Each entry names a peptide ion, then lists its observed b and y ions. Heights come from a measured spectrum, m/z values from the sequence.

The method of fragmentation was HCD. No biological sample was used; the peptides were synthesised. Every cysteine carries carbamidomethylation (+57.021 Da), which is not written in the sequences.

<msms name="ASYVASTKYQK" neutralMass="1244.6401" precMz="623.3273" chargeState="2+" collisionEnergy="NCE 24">
<mz>147.113 159.076 275.171 322.140 413.227 421.208 438.235 462.761 492.245 544.293 566.330 579.277 587.809 667.377 680.325 754.409 808.420 825.446 924.515 971.483 1087.578 1099.542</mz>
<rel>10 4 5 28 3 23 11 16 12 48 6 2 19 13 2 49 7 100 35 6 8 15</rel>
<ann>"y1" "b2" "y2" "b3" "y7++" "b4" "y3" "y8++" "b5" "y9++" "y4" "b6" "y10++" "y5" "b7" "y6" "b8" "y7" "y8" "b9" "y9" "b10"</ann>
</msms>

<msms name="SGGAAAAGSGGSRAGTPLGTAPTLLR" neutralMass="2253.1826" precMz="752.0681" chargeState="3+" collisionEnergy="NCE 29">
<mz>145.061 175.119 202.082 273.119 288.203 344.156 401.287 415.194 486.231 519.819 599.388 670.425 755.939 771.472 784.449 812.960 828.494 856.476 884.987 920.505 956.024 991.543 1038.631 1216.567</mz>
<rel>2 22 20 23 5 28 16 23 11 13 8 5 3 4 6 18 14 21 100 89 56 25 11 7</rel>
<ann>"b2" "y1" "b3" "b4" "y2" "b5" "y3" "b6" "b7" "y10++" "y5" "y6" "y15++" "y7" "y16++" "y17++" "y8" "y18++" "y19++" "y20++" "y21++" "y22++" "y10" "b16"</ann>
</msms>

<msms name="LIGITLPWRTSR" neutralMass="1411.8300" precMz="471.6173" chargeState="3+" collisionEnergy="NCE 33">
<mz>175.119 227.175 262.151 284.197 353.193 363.199 401.720 458.262 508.785 565.327 593.838 650.380 705.379 802.432 915.516 1016.564</mz>
<rel>3 4 1 2 1 1 3 2 9 3 100 13 1 3 1 1</rel>
<ann>"y1" "b2" "y2" "b3" "y5++" "y3" "y6++" "y7++" "y8++" "y9++" "y10++" "y11++" "y5" "y6" "y7" "y8"</ann>
</msms>

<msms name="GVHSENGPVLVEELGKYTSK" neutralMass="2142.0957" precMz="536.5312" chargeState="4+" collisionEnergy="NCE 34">
<mz>147.113 157.097 234.145 294.156 335.193 341.151 385.208 389.678 398.732 439.212 463.253 488.277 498.256 510.231 527.774 577.309 624.274 633.851 681.295 683.372 683.385 731.911 796.456 877.416 925.499 1054.542 1153.610</mz>
<rel>52 4 18 17 8 6 3 21 9 5 13 40 21 13 45 100 13 99 78 83 83 12 30 18 29 37 12</rel>
<ann>"y1" "b2" "y2" "b3" "y3" "b7++" "y10+++" "b8++" "y7++" "b9++" "y8++" "y13+++" "y4" "b5" "y9++" "y10++" "b6" "y11++" "b7" "y6" "y12++" "y13++" "y7" "b9" "y8" "y9" "y10"</ann>
</msms>

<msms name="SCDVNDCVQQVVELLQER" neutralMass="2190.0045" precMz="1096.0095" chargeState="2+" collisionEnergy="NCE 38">
<mz>175.119 248.070 304.162 363.097 432.220 545.304 658.388 787.431 886.499 985.568 1113.626 1241.685 1340.753 1500.784 1615.811</mz>
<rel>78 25 21 96 60 72 58 72 100 47 56 88 26 48 27</rel>
<ann>"y1" "b2" "y2" "b3" "y3" "y4" "y5" "y6" "y7" "y8" "y9" "y10" "y11" "y12" "y13"</ann>
</msms>

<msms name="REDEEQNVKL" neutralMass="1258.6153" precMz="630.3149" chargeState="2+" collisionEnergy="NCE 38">
<mz>132.102 260.197 286.151 330.135 359.265 394.164 401.178 451.186 473.308 500.720 530.221 601.367 659.263 787.322 901.365 1000.433 1128.528</mz>
<rel>1 28 6 4 1 2 23 2 1 1 26 1 45 50 100 17 1</rel>
<ann>"y1" "y2" "b2" "b5++" "y3" "b6++" "b3" "b7++" "y4" "b8++" "b4" "y5" "b5" "b6" "b7" "b8" "b9"</ann>
</msms>

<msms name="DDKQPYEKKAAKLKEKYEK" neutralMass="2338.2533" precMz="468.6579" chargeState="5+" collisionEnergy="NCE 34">
<mz>147.113 231.061 276.155 284.160 313.183 359.156 379.561 403.240 412.729 439.219 445.938 469.271 487.215 488.636 531.651 533.319 567.314 568.837 584.267 586.005 604.356 618.356 668.403 696.356 732.451 796.972 824.451 937.535</mz>
<rel>100 17 20 6 8 29 9 8 16 49 16 58 71 36 19 27 21 30 30 45 65 77 62 47 26 13 29 18</rel>
<ann>"y1" "b2" "y2" "y4++" "y7+++" "b3" "y9+++" "y10+++" "y6++" "y3" "y11+++" "y7++" "b4" "y12+++" "y13+++" "y8++" "y4" "y9++" "b5" "y14+++" "y10++" "y15+++" "y11++" "y5" "y12++" "y13++" "y6" "y7"</ann>
</msms>

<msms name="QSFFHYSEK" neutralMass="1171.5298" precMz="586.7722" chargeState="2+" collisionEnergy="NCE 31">
<mz>147.113 216.098 276.155 332.158 363.187 405.693 479.227 510.235 513.719 522.743 526.251 647.294 663.310 810.378 897.389 957.446 1026.432 1044.479</mz>
<rel>65 22 19 17 60 19 16 2 8 12 100 5 99 63 2 53 11 29</rel>
<ann>"y1" "b2" "y2" "y5++" "y3" "y6++" "y7++" "b4" "b8++" "y8++" "y4" "b5" "y5" "y6" "b7" "y7" "b8" "y8"</ann>
</msms>